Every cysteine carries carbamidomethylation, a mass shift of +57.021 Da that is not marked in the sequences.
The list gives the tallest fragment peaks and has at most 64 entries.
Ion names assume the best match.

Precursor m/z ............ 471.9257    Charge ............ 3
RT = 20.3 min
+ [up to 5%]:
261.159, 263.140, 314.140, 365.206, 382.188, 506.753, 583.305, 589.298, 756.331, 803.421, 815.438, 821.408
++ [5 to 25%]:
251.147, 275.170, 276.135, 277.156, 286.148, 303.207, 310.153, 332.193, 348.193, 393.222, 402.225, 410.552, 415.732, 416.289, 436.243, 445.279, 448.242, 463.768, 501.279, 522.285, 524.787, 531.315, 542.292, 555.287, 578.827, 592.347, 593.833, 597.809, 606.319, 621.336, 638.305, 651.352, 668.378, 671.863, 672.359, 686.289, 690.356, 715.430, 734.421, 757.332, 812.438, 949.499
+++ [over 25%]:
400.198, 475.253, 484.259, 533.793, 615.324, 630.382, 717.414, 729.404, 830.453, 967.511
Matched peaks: 275.170 is y3, 332.193 is y4, 445.279 is y5, 592.347 is y6, 729.404 is y7, 365.206 is y7++, 830.453 is y8, 415.732 is y8++, 967.511 is y9, 484.259 is y9++, 533.793 is y10++, 615.324 is y11++, 410.552 is y11+++, 671.863 is y12++, 348.193 is b3, 812.438 is y8-H2O, 949.499 is y9-H2O, 475.253 is y9-H2O++, 524.787 is y10-H2O++, 606.319 is y11-H2O++, 261.159 is internal FL, 263.140 is internal YV, 277.156 is internal IY, 400.198 is internal YVH, 672.359 is y12++ isotope
Top hit: AIYVHTHFLGGAK (almost certain, 99%)
Monoisotopic mass: 1412.7565 Da
Share of listed intensity explained: 59%
Bond coverage: 10 of 12
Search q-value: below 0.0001
Observed mass: 1412.755 Da
Further peaks fit a co-eluting peptide: GGLSVDIGVK (2+), giving 416.289 is y4, 531.315 is y5, 630.382 is y6, 717.414 is y7

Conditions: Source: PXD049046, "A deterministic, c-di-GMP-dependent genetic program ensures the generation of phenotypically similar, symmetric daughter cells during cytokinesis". Material from Myxococcus xanthus was analysed. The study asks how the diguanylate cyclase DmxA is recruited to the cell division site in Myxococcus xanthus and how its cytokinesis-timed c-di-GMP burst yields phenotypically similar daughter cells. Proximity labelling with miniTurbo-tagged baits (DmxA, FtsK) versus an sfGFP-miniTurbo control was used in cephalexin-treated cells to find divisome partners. Experimental condition: material: cells; treatment: biotin 100 µM and cephalexin 35 µg/ml; time: 4 h; medium: 1% CTT liquid medium; extract: streptavidin enrichment of biotinylated proteins, on-bead tryptic digest. Cleaved with trypsin. MS2 spectra: HCD, acquired on Orbitrap Exploris 480.